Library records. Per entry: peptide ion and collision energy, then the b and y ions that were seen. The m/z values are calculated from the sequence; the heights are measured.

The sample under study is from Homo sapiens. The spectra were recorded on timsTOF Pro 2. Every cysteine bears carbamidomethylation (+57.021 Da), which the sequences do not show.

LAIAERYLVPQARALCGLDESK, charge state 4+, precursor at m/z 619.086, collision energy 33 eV
234.145 (581) "y2"
369.250 (581) "b4"
409.232 (694) "b7^2"
478.214 (468) "y4"
591.298 (489) "y5"
610.309 (482) "y11^2"
648.320 (503) "y6"
654.393 (446) "b6"
674.338 (602) "y12^2"
722.864 (999) "y13^2"
741.433 (482) "b13^2"
772.398 (482) "y14^2"
776.952 (468) "b14^2"
808.351 (439) "y7"
817.457 (942) "b7"
921.435 (354) "y8"
930.541 (418) "b8"
1029.609 (602) "b9"
1088.563 (581) "y19^2"
1347.669 (425) "y12"
1444.721 (609) "y13"

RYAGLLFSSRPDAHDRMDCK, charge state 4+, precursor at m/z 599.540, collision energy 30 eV
307.143 (467) "y2"
355.160 (516) "y5^2"
448.230 (102) "b4"
516.721 (74) "y8^2"
553.211 (495) "y4"
561.314 (209) "b5"
576.320 (385) "b10^2"
674.398 (266) "b6"
682.359 (999) "b12^2"
709.312 (336) "y5"
787.844 (340) "y13^2"
843.921 (401) "b15^2"
861.378 (405) "y14^2"
995.531 (291) "b9"

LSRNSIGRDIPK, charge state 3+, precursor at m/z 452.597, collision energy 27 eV
201.123 (83) "b2"
236.137 (13) "b4^2"
244.166 (60) "y2"
343.203 (67) "y6^2"
357.224 (67) "b3"
399.745 (77) "y7^2"
442.757 (82) "b8^2"
443.261 (115) "y8^2"
471.267 (55) "b4"
500.270 (999) "b9^2"
500.283 (181) "y9^2"
556.812 (207) "b10^2"
558.299 (85) "b5"
605.339 (87) "b11^2"
621.849 (161) "y11^2"
628.378 (37) "y5"
671.383 (19) "b6"
685.399 (88) "y6"
728.405 (53) "b7"
798.483 (27) "y7"
885.515 (42) "y8"

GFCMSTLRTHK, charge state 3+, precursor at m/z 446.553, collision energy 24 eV
365.128 (502) "b3"
421.746 (798) "y7^2"
487.266 (553) "y8^2"
567.281 (999) "y9^2"
654.405 (223) "y5"
755.452 (474) "y6"
842.484 (469) "y7"
953.433 (112) "b8"
973.525 (363) "y8"

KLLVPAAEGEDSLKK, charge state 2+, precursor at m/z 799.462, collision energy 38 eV
454.339 (379) "b4"
475.324 (475) "y4"
551.392 (523) "b5"
590.351 (482) "y5"
776.415 (269) "y7"
1047.532 (365) "y10"
1144.584 (999) "y11"
1243.653 (76) "y12"

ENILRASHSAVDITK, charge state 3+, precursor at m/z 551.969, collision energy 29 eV
147.113 (29) "y1"
248.160 (38) "y2"
357.177 (70) "b3"
361.245 (35) "y3"
367.208 (140) "y7^2"
435.738 (371) "y8^2"
461.249 (526) "b8^2"
470.261 (434) "b4"
476.271 (225) "y4"
479.254 (412) "y9^2"
504.765 (212) "b9^2"
514.772 (438) "y10^2"
540.283 (425) "b10^2"
575.340 (314) "y5"
589.817 (241) "b11^2"
592.823 (308) "y11^2"
626.362 (171) "b5"
646.377 (542) "y6"
647.331 (999) "b12^2"
649.365 (358) "y12^2"
697.399 (238) "b6"
703.873 (295) "b13^2"
705.907 (384) "y13^2"
733.409 (415) "y7"
754.397 (235) "b14^2"
762.928 (545) "y14^2"
784.431 (577) "b7"
921.490 (159) "b8"
957.500 (114) "y9"
1008.522 (301) "b9"
1028.537 (162) "y10"
1178.628 (89) "b11"